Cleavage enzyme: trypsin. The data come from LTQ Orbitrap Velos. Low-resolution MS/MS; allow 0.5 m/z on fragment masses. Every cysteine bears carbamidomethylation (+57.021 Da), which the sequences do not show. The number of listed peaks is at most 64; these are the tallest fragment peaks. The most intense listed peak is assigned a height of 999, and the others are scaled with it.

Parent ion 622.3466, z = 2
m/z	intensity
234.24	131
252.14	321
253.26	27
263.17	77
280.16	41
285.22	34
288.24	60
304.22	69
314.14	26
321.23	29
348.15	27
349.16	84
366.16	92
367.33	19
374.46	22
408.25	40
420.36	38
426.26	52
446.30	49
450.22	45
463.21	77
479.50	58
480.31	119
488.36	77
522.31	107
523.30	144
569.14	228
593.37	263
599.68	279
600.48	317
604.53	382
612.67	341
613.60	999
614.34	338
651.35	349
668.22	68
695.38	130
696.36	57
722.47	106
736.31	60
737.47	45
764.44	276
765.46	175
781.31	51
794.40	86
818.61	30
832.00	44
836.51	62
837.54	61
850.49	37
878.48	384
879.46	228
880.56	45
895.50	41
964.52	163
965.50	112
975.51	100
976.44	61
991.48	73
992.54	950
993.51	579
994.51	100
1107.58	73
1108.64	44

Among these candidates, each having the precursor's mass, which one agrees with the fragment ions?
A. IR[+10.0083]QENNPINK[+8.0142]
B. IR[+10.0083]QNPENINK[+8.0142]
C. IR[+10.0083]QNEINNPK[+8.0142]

Option C. Matched b and y fragment ions: 10 for A, 9 for B and 14 for C.

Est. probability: 99%
Ion assignments:
252.14 y2+ +PK[+8.0142]
366.16 y3+ +N
480.31 y4+ +N
593.37 y5+ +I
722.47 y6+ +E
836.51 y7+ +N
964.52 y8+ +Q
280.16 b2+ +IR[+10.0083]
408.25 b3+ +Q
522.31 b4+ +N
651.35 b5+ +E
764.44 b6+ +I
878.48 b7+ +N
992.54 b8+ +N
234.24 y2-H2O+
348.15 y3-H2O+
349.16 y3-NH3+
463.21 y4-NH3+
263.17 b2-NH3+
975.51 b8-NH3+
850.49 a7+
613.60 precursor-H2O++
367.33 y3+ isotope
765.46 b6+ isotope
879.46 b7+ isotope
965.50 y8+ isotope
976.44 b8-NH3+ isotope
993.51 b8+ isotope